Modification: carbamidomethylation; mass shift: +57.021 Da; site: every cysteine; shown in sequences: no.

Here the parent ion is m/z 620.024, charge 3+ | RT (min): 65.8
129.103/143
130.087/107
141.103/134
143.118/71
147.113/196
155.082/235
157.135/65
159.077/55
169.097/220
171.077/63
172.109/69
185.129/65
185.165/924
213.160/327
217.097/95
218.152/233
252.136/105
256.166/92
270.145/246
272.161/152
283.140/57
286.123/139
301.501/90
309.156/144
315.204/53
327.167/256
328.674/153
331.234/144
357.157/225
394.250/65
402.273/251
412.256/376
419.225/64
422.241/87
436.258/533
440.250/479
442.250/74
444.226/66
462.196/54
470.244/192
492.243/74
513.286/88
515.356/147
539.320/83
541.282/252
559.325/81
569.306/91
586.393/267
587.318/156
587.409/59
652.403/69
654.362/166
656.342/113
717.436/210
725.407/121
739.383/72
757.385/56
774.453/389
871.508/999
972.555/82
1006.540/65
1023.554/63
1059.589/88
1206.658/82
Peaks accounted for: y1 +K 147.11 | y2 +A 218.15 | y3 +L 331.23 | y4 +A 402.27 | y5 +L 515.36 | y6 +A 586.39 | y7 +M 717.44 | y8 +G 774.45 | y9 +P 871.51 | y9++ 436.26 | y10 +T 972.56 | y11 +S 1059.59 | y12 +F 1206.66 | b2 +VL 213.16 | b6 539.32 | b7 +L 652.40 | y1-H2O 129.10 | y1-NH3 130.09 | a2 185.17 | int PA-CO 141.10 | int PG 155.08 | int AL-CO 157.14 | int TG 159.08 | int PA 169.10 | int AL 185.13 | int PAT-H2O 252.14 | int ALA 256.17 | int PAT 270.15 | int TGL 272.16 | int PGM 286.12 | int PATG 327.17 | int PGMA 357.16 | int PATGL 440.25 | int PGMAL 470.24 | int PGMALA 541.28 | int PATGLF 587.32
Ranking:
1) VLPATGLFSTPGMALALAK [0.99]
Calculated monoisotopic mass: 1857.0434 Da
Explained intensity: 76%
Cleavages seen: 14 of 18
Measured neutral mass: 1857.050 Da
Stretches of unproven order: V1-L2, P3-G6

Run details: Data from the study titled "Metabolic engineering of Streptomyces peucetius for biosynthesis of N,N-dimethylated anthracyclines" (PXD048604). In terms of species, the sample is from Streptomyces peucetius subsp. caesius. Peptides were produced with trypsin as the protease. Spectra were acquired by HCD fragmentation; the instrument was Q Exactive HF.